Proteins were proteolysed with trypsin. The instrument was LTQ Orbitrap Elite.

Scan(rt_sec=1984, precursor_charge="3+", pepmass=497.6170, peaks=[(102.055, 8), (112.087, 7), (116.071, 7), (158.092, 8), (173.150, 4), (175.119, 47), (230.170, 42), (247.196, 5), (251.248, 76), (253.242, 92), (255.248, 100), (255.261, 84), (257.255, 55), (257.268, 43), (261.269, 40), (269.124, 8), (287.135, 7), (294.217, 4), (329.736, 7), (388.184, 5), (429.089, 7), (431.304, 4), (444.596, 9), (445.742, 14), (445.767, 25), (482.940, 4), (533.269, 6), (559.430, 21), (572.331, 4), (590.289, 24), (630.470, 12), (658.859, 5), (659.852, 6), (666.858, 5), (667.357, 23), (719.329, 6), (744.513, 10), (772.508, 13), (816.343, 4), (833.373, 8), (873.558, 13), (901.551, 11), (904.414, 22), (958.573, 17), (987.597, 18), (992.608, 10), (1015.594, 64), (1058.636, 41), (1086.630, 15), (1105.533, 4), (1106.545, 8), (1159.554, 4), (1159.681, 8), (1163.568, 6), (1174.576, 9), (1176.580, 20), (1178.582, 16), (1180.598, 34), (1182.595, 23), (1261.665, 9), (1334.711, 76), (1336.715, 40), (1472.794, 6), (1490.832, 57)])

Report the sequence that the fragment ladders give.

The precursor at m/z 497.6170 with charge 3+ has a neutral mass of 1489.829 Da.

y fragments, read from the C-terminus, starting with one water and one proton (19.018):
y1 175.119: +156.101 = R
y? 533.269: +358.150 = a gap of unknown composition
y? 590.289: +57.020 = G
y? 719.329: +129.040 = E
y? 833.373: +114.044 = N
y? 904.414: +71.041 = A
Gap from the last y ion to MH+: 586.42 = K(+229.16) with the terminal +229.16

Starting from a proton (1.007), the b series reads from the N-terminus:
b? 772.508: +771.501 = a gap of unknown composition
b? 901.551: +129.043 = E
b? 958.573: +57.022 = G
b? 1015.594: +57.021 = G
b? 1086.630: +71.036 = A
MH+ - H2O - last b ion: 386.20 = a gap of unknown composition

Between the cleavages of b 1086.630 and y 175.119, by the precursor mass: 230.09 = a gap that may be E + T, or M + V (this step gives no order)

Putting the steps together: [TMT6plex]-K[TMT6plex]ANEGGA<gap 230.09>R. This is not a full sequence.

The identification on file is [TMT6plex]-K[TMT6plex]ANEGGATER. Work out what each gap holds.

Gap 230.09 -> TE (230.090)
Total: 1489.825 Da calculated, 1489.829 Da from the precursor.

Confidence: 99%
Peak identities:
| m/z | ion |
|---|---|
| 1015.594 | b6 |
| 1490.832 | parent |
| 175.119 | y1 |
| 230.170 | whole tag |
| 1058.636 | a7 |
| 590.289 | y6 |
| 904.414 | y9 |
| 559.430 | a1 |
| 987.597 | a6 |
| 958.573 | b5 |
| 1086.630 | b7 |
| 873.558 | a4 |
| 772.508 | b3 |
| 630.470 | a2 |
| 901.551 | b4 |
| 744.513 | a3 |
| 833.373 | y8 |
| 158.092 | y1-NH3 |
| 102.055 | immonium E |
| 112.087 | immonium R-NH3 |
| 329.736 | b2^2 |
| 287.135 | y2-NH3 |
| 719.329 | y7 |
| 533.269 | y5 |
| 388.184 | y3-NH3 |
| 658.859 | b9^2 |
| 294.217 | b1^2 |
| 816.343 | y8-NH3 |